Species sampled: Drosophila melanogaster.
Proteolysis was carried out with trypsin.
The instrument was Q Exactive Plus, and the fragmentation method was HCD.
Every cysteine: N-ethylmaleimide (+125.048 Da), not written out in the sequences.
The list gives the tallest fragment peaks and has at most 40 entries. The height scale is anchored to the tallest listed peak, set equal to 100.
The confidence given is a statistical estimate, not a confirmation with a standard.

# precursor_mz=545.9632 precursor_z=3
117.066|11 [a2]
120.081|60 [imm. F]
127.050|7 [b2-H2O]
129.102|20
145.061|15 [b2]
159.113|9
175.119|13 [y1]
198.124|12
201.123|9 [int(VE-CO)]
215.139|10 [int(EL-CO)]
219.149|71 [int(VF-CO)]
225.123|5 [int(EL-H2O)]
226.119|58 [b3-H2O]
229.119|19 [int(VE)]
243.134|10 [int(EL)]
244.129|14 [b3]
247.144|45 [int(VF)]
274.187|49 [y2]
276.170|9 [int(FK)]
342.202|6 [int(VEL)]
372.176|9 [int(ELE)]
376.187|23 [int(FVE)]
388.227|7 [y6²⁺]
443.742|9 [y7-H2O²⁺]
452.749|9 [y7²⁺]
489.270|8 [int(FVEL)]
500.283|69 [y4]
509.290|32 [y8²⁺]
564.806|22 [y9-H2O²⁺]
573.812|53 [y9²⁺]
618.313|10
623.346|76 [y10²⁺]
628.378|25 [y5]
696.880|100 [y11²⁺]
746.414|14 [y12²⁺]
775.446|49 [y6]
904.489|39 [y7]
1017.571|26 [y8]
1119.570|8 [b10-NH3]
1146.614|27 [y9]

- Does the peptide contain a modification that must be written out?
  Modifications to report: none.

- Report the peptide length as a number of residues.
  14 amino acid residues.

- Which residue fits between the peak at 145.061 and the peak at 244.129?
  Taking the difference yields 99.068, in agreement with valine (V), residue mass 99.068.

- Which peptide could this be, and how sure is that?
  GSVFVELEFKPEVR
Probability correct: 99%

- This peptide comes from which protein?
  FI04003p (CG1371-RA, B9EQR0), residues 1100 to 1113; number of other genes with the same peptide: 2.

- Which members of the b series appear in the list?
  b2 and b3.

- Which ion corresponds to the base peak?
  The ion observed at m/z 696.880 is y11²⁺. It represents the last 11 residues (FVELEFKPEVR), charge 2+.

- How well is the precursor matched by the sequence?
  m/z (calc) = 545.9629; error = +0.6 ppm.